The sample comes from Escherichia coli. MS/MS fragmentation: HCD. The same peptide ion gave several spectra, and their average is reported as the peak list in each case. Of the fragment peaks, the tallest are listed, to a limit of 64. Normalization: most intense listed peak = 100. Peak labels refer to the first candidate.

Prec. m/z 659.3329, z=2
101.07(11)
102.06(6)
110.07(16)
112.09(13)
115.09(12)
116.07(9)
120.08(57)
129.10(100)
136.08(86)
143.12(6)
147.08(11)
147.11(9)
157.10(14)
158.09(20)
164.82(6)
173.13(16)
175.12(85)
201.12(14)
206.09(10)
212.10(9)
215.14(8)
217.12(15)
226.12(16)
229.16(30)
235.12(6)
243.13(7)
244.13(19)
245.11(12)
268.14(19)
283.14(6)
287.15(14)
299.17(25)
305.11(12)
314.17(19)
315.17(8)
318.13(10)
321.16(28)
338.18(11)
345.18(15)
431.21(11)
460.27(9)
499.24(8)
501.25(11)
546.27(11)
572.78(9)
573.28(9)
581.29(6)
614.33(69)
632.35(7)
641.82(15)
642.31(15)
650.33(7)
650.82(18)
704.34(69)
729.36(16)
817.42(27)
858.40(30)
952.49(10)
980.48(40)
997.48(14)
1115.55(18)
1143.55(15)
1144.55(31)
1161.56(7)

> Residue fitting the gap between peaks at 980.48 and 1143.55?
With a residue mass of 163.06, tyrosine (Y) matches the gap of 163.07.

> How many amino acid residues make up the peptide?
Residues: 10.

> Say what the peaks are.
175.12: y1 +R | 338.18: y2 +Y | 501.25: y3 +Y | 614.33: y4 +L | 729.36: y5 +D | 858.40: y6 +E | 581.29: y8++ +FR | 157.10: b2 +GV | 460.27: b4 +FR | 704.34: b6 +ED | 817.42: b7 +L | 980.48: b8 +Y | 1143.55: b9 +Y | 158.09: y1-NH3 | 321.16: y2-NH3 | 997.48: y7-NH3 | 499.24: y7-NH3++ | 1144.55: y8-NH3 | 572.78: y8-NH3++ | 129.10: a2 | 952.49: a8 | 1115.55: a9 | 650.33: prec-H2O++ | 650.82: prec-NH3++ | 102.06: E immonium | 112.09: R-NH3 immonium | 120.08: F immonium | 136.08: Y immonium | 573.28: y8-NH3++ M+1

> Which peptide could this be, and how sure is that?
GVFREDLYYR, probability 99%

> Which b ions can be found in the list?
b2, b4, b6, b7, b8 and b9.

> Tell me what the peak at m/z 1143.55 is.
mz=1143.55; ion=b9; description=the first 9 residues (GVFREDLYY), charge 1+

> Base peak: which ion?
The ion a2 accounts for m/z 129.10: the first 2 residues (GV), charge 1+, minus CO.

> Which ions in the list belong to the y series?
y1, y2, y3, y4, y5, y6 and y8.